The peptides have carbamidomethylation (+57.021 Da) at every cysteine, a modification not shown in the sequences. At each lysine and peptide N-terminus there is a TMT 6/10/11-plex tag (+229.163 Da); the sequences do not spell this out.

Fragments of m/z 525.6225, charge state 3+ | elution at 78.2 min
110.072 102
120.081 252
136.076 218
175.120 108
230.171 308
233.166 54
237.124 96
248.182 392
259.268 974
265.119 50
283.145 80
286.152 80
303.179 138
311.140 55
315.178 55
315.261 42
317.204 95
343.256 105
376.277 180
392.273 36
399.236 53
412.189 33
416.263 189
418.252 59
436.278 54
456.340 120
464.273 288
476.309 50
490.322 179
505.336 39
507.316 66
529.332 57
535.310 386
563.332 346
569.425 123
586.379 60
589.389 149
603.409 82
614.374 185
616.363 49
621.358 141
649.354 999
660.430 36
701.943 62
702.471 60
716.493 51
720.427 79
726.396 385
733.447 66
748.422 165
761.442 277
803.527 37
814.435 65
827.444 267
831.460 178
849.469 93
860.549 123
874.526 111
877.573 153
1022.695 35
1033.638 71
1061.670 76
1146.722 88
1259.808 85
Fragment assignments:
ion	m/z
immonium F	120.081
immonium Y	136.076
y1	175.120
cleaved tag	230.171
internal-TY-CO	237.124
internal-TY	265.119
internal-YF-CO	283.145
y3-NH3	286.152
y3	303.179
internal-YF	311.140
b1	317.204
y4-NH3	399.236
internal-TYF	412.189
y4	416.263
a2	436.278
b2	464.273
a3	507.316
b3	535.310
y5	563.332
a4	621.358
b4	649.354
a5	720.427
y6	726.396
b5	748.422
y7	827.444
b6-H2O	831.460
b6	849.469
Potential peptides:
  SFANVTYFIGAR | 0.99
Elemental formula: C71[13C]4H112N17[15N]O19
Monoisotopic mass: 1573.8456 Da
Intensity explained: 54%
Source protein: ATP phosphoribosyltransferase regulatory subunit (hisZ, O34459)
Location: 374-385

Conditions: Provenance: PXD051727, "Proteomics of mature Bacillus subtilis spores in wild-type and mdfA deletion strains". Source species: Bacillus subtilis PY79. Conditions of this sample: strain: PY79; material: mature spores; extract: high pH reversed-phase peptide fraction; fraction: 8. Digestion protease: trypsin. The mass spectrometer was Orbitrap Fusion.